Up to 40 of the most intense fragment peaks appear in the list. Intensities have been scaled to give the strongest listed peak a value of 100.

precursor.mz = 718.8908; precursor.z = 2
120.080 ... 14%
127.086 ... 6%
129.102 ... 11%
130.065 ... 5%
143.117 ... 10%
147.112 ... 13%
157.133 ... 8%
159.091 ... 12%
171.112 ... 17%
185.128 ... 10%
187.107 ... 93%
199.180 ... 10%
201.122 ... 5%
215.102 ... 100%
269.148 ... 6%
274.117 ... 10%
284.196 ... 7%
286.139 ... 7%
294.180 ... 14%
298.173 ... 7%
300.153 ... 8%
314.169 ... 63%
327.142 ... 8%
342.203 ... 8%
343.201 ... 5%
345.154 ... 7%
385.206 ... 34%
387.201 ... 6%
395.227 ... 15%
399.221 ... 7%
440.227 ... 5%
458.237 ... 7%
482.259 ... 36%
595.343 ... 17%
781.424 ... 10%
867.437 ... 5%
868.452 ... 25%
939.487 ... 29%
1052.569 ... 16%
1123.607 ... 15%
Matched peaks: y1 +K = 147.112 | y2 +F = 294.180 | y3 +T = 395.227 | y4 +S = 482.259 | y5 +L = 595.343 | y6 +W = 781.424 | y7 +S = 868.452 | y8 +A = 939.487 | y9 +L = 1052.569 | y10 +A = 1123.607 | b2 +DV = 215.102 | b3 +V = 314.169 | b4 +A = 385.206 | y1-18 = 129.102 | a2 = 187.107 | int(VA-28) = 143.117 | int(AL-28) = 157.133 | int(VA) = 171.112 | int(AL) = 185.128 | int(LS) = 201.122 | int(SW) = 274.117 | int(VAL) = 284.196 | int(ASW-18) = 327.142 | int(ASW) = 345.154 | int(SWL) = 387.201 | int(LASW) = 458.237 | immonium F = 120.080 | immonium W = 159.091
Match: DVVALASWLSTFK
P(correct): 99%
Mods: none | Chemical formula: C68H105N15O19 | Intensity explained: 89% | Backbone bonds with an ion: 11 of 12 | Protein: Putative Monoheme cytochrome c (NITMOv2_0733, A0A0K2G8I5) | Measured neutral mass: 1435.767 Da | Residues whose order the peaks leave open: D1-V2

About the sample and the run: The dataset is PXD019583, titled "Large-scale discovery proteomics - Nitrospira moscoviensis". The material is from Nitrospira moscoviensis. Sample conditions: run type: fraction series; strain: M-1; genome: NZ_CP011801.1; material: cells; medium: NOB mineral salts medium with nitrite; setting: membrane bioreactor, steady state; extract: soluble protein fraction, high pH reversed-phase fractionated; fraction: high pH fraction 8. The proteins had been digested by trypsin. Data were collected on Q Exactive.